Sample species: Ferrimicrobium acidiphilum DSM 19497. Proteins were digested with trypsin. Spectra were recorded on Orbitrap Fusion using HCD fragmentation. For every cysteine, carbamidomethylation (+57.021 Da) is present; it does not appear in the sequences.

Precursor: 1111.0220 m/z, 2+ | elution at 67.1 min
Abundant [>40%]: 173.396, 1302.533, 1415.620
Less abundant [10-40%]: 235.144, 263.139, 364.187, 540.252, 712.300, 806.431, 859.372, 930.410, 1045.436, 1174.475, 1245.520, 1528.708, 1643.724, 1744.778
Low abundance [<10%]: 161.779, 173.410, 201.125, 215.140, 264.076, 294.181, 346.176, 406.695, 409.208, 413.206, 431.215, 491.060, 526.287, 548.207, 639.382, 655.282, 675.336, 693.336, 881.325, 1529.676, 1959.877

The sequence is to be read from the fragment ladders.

The precursor has m/z 1111.0220 and charge 2+, which gives a neutral mass of 2220.029 Da.

The y series is read from the C-terminus and starts from water plus a proton (19.018):
y2 294.181: +275.163 = tentatively F + K, order unknown
y3 409.208: +115.027 = D
y4 540.252: +131.044 = M
y5 655.282: +115.030 = D
y6 712.300: +57.018 = G
y7 859.372: +147.072 = F
y8 930.410: +71.038 = A
y9 1045.436: +115.026 = D
y10 1174.475: +129.039 = E
y11 1245.520: +71.045 = A
y12 1302.533: +57.013 = G
y13 1415.620: +113.087 = L/I
y14 1528.708: +113.088 = L/I
y15 1643.724: +115.016 = D
y16 1744.778: +101.054 = T
Between the last y ion and the whole peptide (MH+): 476.26 = a gap of unknown composition

b series, N-terminal end first, starting from the mass of a proton (1.007):
b2 263.139: +262.132 = tentatively V + Y, order unknown
b3 364.187: +101.048 = T
b? 693.336: +329.149 = a gap of unknown composition
b? 806.431: +113.095 = L/I

Across the two ladders, b 364.187 to the complement of y 1744.778: 113.08 = L/I

Partial sequence: <gap 262.132>TLTDLLGAEDAFGDMD<gap 275.163>. L is written for L/I.

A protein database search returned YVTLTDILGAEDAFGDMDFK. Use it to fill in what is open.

The gap of 262.132 is YV, calculated 262.132.
The gap of 275.163 is FK, calculated 275.163.
Total: 2220.030 Da calculated, 2220.029 Da from the precursor.

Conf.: 0.99
Peak assignments:
int. VT	201.125
int. TL	215.140
a2+	235.144
b2+	263.139
y2+	294.181
b3-H2O+	346.176
b3+	364.187
y3+	409.208
int. TLTD	431.215
y4+	540.252
y5+	655.282
b6-H2O+	675.336
b6+	693.336
y6+	712.300
b7+	806.431
y7+	859.372
y8+	930.410
y9+	1045.436
y10+	1174.475
y11+	1245.520
y12+	1302.533
y13+	1415.620
y14+	1528.708
y15+	1643.724
y16+	1744.778